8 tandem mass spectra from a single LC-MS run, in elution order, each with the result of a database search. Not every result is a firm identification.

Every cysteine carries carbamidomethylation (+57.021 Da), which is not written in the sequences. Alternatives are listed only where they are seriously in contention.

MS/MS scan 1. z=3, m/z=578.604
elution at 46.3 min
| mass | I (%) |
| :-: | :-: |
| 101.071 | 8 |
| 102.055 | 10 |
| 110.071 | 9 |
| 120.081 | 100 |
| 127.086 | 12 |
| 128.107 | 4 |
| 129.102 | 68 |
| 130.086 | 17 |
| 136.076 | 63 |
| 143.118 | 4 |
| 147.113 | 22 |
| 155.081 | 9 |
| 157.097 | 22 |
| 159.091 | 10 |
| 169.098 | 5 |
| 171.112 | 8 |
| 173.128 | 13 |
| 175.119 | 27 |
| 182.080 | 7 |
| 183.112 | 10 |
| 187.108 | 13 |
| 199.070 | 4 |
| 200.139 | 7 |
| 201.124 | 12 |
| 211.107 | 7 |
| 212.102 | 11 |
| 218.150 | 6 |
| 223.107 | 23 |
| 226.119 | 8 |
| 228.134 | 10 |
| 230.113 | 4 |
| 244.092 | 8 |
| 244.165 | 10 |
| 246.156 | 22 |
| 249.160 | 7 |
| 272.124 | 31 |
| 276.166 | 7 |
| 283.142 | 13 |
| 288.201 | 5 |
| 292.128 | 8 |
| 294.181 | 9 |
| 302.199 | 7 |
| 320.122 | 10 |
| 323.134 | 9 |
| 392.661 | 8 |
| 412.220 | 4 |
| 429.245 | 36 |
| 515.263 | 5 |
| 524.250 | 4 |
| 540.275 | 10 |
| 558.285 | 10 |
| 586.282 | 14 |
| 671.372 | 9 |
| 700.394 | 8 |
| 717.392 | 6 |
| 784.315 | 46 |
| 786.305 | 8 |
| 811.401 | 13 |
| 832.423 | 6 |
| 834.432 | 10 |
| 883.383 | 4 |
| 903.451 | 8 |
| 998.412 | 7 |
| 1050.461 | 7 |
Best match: KGDDGLPPGGEWYDAR via the M+1 peak (confidence 60%)
Measured neutral mass: 1732.790 Da (M+1 peak)
Ion assignments: 175.119 is y1; 246.156 is y2; 524.250 is y4; 1050.461 is y9; 586.282 is b6; 169.098 is b2-NH3; 283.142 is b3-H2O; 558.285 is a6; 102.055 is imm E; 136.076 is imm Y; 159.091 is imm W

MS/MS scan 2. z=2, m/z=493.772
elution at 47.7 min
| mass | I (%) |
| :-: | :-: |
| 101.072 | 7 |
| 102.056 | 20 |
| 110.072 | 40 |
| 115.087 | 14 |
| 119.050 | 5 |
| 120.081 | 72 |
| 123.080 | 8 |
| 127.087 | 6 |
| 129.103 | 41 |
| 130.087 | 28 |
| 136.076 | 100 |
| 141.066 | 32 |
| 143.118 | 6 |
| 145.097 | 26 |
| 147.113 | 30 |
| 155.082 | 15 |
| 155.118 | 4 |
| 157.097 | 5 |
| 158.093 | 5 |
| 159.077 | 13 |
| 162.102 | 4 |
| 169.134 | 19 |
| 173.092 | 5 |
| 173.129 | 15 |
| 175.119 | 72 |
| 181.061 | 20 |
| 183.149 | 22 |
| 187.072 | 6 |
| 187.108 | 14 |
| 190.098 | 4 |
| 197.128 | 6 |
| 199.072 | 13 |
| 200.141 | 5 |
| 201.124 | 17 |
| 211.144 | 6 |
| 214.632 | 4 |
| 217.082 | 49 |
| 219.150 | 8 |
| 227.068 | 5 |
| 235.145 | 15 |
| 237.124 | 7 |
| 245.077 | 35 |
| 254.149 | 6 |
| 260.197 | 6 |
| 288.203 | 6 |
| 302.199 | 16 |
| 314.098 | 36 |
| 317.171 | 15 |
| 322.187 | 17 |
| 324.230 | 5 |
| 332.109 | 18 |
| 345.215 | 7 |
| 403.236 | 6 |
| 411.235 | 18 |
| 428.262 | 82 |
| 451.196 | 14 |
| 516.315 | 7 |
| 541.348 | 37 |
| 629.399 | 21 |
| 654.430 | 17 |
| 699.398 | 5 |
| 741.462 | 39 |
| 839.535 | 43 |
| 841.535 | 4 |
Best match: DESIIPGVR via the M+1 peak (confidence 99%)
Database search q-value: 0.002 | Measured neutral mass: 985.529 Da (M+1 peak) | Order not shown by the fragments: D1-E2, P6-V8
Ion assignments: 175.119 is y1; 428.262 is y4; 214.632 is y4^2+; 541.348 is y5; 654.430 is y6; 741.462 is y7; 245.077 is b2; 332.109 is b3; 158.093 is y1-NH3; 411.235 is y4-NH3; 227.068 is b2-H2O; 314.098 is b3-H2O; 217.082 is a2; 254.149 is internal-PGV; 324.230 is internal-IIP; 102.056 is imm E

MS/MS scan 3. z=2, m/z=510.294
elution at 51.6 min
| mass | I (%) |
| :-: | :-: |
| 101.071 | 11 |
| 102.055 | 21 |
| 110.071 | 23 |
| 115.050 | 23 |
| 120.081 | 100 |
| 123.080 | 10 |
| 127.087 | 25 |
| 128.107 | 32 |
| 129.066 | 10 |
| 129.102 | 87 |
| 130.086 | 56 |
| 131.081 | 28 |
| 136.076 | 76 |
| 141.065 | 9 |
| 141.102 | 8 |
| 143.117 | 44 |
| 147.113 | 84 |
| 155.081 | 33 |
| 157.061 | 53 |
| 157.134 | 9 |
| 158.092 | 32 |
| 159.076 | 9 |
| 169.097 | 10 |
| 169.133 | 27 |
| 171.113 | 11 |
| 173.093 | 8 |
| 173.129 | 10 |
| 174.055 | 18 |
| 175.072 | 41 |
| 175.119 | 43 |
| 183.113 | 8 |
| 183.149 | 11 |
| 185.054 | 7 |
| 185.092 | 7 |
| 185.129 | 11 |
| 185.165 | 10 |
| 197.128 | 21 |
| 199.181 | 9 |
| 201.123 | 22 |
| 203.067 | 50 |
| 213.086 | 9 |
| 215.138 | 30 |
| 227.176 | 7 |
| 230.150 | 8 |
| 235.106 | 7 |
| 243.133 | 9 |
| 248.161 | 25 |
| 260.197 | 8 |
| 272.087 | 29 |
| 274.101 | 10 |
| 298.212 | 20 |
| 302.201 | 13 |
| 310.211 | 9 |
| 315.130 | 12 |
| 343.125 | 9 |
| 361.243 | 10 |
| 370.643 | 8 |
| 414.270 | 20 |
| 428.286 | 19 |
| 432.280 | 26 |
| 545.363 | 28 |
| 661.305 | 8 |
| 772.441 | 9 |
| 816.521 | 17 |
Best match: SDSALLALTK via the M+1 peak (confidence 99%)
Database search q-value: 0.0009 | Measured neutral mass: 1018.573 Da (M+1 peak) | Order not shown by the fragments: S1-D2, S3-L5
Ion assignments: 147.113 is y1; 248.161 is y2; 361.243 is y3; 432.280 is y4; 545.363 is y5; 816.521 is y8; 203.067 is b2; 129.102 is y1-H2O; 130.086 is y1-NH3; 230.150 is y2-H2O; 414.270 is y4-H2O; 185.054 is b2-H2O; 272.087 is b3-H2O; 343.125 is b4-H2O; 175.072 is a2; 274.101 is internal-DSA; 298.212 is internal-ALL

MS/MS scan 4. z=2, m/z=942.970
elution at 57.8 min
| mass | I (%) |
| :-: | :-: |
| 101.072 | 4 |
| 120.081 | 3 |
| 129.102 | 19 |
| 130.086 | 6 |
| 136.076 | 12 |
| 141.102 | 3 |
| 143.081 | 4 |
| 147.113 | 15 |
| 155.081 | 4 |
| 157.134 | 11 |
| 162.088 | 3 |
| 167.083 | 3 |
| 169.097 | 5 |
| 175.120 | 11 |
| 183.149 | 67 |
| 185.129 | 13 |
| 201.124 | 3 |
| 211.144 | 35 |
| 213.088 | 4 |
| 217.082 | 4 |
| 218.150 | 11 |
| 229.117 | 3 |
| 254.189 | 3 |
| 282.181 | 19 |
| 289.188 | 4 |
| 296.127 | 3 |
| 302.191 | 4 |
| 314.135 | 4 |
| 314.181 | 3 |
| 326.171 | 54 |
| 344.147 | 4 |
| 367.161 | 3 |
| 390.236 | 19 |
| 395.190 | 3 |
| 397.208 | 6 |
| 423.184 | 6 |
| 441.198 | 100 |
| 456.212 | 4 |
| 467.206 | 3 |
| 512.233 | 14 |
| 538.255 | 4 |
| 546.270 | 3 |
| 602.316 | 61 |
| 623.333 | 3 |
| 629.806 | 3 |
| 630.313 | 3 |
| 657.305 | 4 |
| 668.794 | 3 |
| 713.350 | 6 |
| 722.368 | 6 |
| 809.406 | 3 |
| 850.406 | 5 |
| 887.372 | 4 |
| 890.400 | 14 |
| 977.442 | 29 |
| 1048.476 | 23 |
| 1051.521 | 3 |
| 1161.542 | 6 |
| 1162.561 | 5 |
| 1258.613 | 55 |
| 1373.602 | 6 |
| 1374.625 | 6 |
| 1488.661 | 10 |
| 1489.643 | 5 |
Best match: IAPLDDPLASCQPDTAAK via the M+2 peak (confidence 99%)
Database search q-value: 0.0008 | Measured neutral mass: 1883.925 Da (M+2 peak) | Order not shown by the fragments: I1-A2, C11-Q12, P13-D14
Ion assignments: 147.113 is y1; 218.150 is y2; 289.188 is y3; 390.236 is y4; 602.316 is y6; 890.400 is y8; 977.442 is y9; 1048.476 is y10; 1258.613 is y12; 629.806 is y12^2+; 1488.661 is y14; 185.129 is b2; 282.181 is b3; 722.368 is b7; 129.102 is y1-H2O; 130.086 is y1-NH3; 201.124 is y2-NH3; 713.350 is y7-NH3; 157.134 is a2; 254.189 is a3; 141.102 is internal-AP-CO; 143.081 is internal-AA; 169.097 is internal-AP; 183.149 is internal-PL-CO; 211.144 is internal-PL; 213.088 is internal-DP; 217.082 is internal-DT; 229.117 is internal-LD; 296.127 is internal-PDT-H2O; 314.135 is internal-PDT; 326.171 is internal-PLD; 344.147 is internal-LDD; 397.208 is internal-APLD; 441.198 is internal-PLDD; 456.212 is internal-PDTAA; 538.255 is internal-PLDDP; 657.305 is internal-PLASCQ; 101.072 is imm Q; 630.313 is y12^2+ 13C

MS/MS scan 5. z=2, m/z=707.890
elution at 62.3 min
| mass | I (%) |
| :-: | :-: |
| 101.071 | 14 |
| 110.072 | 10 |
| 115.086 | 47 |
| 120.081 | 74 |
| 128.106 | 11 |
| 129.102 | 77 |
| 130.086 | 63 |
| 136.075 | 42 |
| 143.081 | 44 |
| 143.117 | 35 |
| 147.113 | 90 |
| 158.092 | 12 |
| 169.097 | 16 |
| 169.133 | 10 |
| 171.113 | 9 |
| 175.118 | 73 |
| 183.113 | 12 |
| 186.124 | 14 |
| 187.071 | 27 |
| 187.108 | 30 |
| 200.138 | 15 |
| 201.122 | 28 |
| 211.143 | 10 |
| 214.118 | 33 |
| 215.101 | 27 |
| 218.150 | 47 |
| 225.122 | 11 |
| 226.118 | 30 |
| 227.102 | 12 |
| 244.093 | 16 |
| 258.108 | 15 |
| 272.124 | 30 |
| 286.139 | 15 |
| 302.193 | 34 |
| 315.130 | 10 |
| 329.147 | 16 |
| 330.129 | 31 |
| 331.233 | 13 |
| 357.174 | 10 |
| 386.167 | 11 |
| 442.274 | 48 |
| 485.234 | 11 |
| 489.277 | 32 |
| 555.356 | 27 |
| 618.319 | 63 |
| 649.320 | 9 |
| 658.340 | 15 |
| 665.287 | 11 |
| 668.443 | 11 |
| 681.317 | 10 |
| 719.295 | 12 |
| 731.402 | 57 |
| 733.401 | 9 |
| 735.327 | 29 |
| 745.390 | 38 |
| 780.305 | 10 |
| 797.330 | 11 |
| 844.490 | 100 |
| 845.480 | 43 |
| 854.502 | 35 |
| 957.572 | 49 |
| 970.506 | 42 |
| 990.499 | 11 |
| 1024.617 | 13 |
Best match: AAADQLLIETAAAR via the M+1 peak (confidence 99%)
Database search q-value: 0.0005 | Measured neutral mass: 1413.765 Da (M+1 peak) | Order not shown by the fragments: T10-A13
Ion assignments: 175.118 is y1; 489.277 is y5; 618.319 is y6; 731.402 is y7; 844.490 is y8; 957.572 is y9; 143.081 is b2; 214.118 is b3; 329.147 is b4; 158.092 is y1-NH3; 115.086 is a2; 186.124 is a3; 258.108 is internal-AAD; 315.130 is internal-ADQ; 357.174 is internal-DQL; 386.167 is internal-AADQ; 101.071 is imm Q

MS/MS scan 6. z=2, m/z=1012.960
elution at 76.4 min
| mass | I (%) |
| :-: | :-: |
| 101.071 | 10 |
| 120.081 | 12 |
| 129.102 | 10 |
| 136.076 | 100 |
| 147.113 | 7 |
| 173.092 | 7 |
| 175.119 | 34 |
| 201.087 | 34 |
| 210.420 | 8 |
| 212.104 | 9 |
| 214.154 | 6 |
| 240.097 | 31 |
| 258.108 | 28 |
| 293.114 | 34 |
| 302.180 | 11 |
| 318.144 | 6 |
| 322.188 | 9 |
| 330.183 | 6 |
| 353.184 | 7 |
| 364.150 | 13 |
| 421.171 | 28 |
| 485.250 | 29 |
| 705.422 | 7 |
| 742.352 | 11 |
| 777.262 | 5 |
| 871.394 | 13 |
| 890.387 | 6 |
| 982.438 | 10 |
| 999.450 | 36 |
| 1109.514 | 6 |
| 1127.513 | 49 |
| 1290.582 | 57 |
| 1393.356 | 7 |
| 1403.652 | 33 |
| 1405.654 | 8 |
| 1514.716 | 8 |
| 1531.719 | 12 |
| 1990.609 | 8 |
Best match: EAYEQLYQQEQEYFR via the M+1 peak (confidence 99%)
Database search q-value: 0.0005 | Measured neutral mass: 2023.905 Da (M+1 peak) | Order not shown by the fragments: E1-A2, Q11-E12
Ion assignments: 175.119 is y1; 322.188 is y2; 485.250 is y3; 742.352 is y5; 871.394 is y6; 999.450 is y7; 1127.513 is y8; 1290.582 is y9; 1403.652 is y10; 1531.719 is y11; 201.087 is b2; 364.150 is b3; 173.092 is a2; 240.097 is internal-EQ-H2O; 258.108 is internal-EQ; 293.114 is internal-YE; 421.171 is internal-YEQ; 101.071 is imm Q; 120.081 is imm F; 136.076 is imm Y

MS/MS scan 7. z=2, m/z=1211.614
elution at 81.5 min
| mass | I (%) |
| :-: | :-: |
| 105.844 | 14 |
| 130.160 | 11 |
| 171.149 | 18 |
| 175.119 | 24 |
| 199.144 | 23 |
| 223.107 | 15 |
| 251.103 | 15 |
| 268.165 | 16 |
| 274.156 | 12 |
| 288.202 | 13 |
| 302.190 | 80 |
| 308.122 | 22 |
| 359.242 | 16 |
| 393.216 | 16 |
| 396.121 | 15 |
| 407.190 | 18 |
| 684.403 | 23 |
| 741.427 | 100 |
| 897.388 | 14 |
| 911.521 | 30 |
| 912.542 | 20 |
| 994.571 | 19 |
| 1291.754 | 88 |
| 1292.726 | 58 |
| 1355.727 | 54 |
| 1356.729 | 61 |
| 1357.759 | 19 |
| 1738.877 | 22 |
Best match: VVSYGITGCEPTVM(ox)GIGPVEAIR via the M+1 peak (confidence 90%)
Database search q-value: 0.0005 | Measured neutral mass: 2421.213 Da (M+1 peak) | Order not shown by the fragments: S3-E10, P11-M14, G15-I16, P18-E20
Ion assignments: 175.119 is y1; 288.202 is y2; 359.242 is y3; 684.403 is y6; 741.427 is y7; 911.521 is y9; 1355.727 is y13; 199.144 is b2; 994.571 is y10-CH4SO; 1738.877 is y17-CH4SO; 268.165 is b3-H2O; 171.149 is a2; 308.122 is internal-SYG; 407.190 is internal-VSYG; 1356.729 is y13 13C

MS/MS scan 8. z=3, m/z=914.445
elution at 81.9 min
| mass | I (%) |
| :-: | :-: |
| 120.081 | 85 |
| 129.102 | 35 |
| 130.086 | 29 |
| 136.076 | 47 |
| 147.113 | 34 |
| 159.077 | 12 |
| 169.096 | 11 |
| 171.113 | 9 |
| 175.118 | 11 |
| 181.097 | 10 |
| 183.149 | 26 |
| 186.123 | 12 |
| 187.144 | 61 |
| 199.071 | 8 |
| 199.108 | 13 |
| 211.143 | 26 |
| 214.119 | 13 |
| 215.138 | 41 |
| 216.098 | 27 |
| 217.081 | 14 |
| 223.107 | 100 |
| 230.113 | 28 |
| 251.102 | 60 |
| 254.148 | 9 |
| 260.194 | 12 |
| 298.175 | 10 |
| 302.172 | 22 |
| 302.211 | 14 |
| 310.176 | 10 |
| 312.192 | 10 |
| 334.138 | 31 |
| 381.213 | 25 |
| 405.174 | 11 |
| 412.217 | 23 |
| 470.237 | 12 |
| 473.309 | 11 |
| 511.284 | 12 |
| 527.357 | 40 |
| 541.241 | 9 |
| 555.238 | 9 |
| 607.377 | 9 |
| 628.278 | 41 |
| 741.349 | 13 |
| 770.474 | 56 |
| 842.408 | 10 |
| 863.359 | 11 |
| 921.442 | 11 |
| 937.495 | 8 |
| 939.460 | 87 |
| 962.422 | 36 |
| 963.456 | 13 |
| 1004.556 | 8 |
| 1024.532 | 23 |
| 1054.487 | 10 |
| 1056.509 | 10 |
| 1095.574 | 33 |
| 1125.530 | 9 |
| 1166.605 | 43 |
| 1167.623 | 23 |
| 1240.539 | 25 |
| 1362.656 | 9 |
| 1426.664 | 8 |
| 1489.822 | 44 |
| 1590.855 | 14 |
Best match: GDEEREFVM(ox)ANLNTNSFPTVNVIK via the M+1 peak (confidence 65%) or GDEEREFVM(ox)ANLN(deam)TNSFPTVNVIK (confidence 10%) or GDEEREFVM(ox)AN(deam)LNTNSFPTVNVIK (confidence 10%) or GDEEREFVM(ox)ANLNTN(deam)SFPTVNVIK (confidence 5%)
Deamidation and a 13C precursor both add about 1 Da.
Measured neutral mass: 2740.313 Da (M+1 peak)
Ion assignments under the best match: 147.113 is y1; 260.194 is y2; 473.309 is y4; 770.474 is y7; 863.359 is b7; 962.422 is b8; 555.238 is b9^2+; 129.102 is y1-H2O; 130.086 is y1-NH3; 1125.530 is b20-H2O^2+; 120.081 is imm F

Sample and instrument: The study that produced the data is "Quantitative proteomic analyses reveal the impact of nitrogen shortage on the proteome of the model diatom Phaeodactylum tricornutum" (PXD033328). The material is from Phaeodactylum tricornutum. Sample details: strain: Pt1 CCMP2561; material: cells; time: 7 days. Proteolysis was carried out with trypsin. Data were collected with HCD fragmentation on Q Exactive HF.